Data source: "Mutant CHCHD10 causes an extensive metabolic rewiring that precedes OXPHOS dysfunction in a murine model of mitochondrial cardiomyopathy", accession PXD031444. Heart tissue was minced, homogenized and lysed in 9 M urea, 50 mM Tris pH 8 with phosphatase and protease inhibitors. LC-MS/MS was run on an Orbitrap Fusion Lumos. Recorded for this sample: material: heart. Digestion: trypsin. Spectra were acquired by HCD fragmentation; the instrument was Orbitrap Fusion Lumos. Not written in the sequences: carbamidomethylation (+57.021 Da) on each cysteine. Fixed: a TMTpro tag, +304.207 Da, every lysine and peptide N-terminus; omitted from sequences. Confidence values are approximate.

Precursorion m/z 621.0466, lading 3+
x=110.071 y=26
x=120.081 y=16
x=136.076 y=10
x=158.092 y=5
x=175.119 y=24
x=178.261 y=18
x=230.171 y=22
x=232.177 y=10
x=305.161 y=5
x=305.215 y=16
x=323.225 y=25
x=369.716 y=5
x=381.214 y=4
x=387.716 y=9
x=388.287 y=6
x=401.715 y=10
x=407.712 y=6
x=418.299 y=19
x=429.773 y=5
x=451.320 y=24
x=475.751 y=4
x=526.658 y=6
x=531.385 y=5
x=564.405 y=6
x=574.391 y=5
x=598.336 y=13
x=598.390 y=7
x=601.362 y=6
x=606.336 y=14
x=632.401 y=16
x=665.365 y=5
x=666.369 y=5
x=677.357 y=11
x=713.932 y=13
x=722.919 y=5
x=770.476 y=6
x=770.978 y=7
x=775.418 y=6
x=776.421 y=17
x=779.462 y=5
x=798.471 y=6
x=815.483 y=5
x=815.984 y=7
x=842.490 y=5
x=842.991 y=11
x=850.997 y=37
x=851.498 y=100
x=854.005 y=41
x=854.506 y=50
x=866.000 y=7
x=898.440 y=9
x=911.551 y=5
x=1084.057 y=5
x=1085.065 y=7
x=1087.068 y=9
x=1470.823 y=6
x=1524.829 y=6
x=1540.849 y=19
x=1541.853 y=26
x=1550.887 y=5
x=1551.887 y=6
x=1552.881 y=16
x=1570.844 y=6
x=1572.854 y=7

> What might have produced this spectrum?
LLKGNEYIFR
Confidence: probable
Close rivals: LLEGNKYIFR (outside chance)

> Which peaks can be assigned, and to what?
175.119 (y1); 418.299 (b1); 120.081 (imm F); 305.215 (intact tag); 632.401 (b6²⁺); 713.932 (b7²⁺); 598.336 (y4); 136.076 (imm Y); 898.440 (y7); 770.978 (b8²⁺ isotope); 770.476 (b8²⁺); 158.092 (y1-NH3); 531.385 (b2); 305.161 (y2-NH3)

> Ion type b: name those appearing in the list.
b1, b2, b6, b7 and b8.

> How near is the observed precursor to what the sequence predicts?
The m/z calculates to 621.0446, so the error is +3.3 ppm.

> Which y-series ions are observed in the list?
y1, y4 and y7.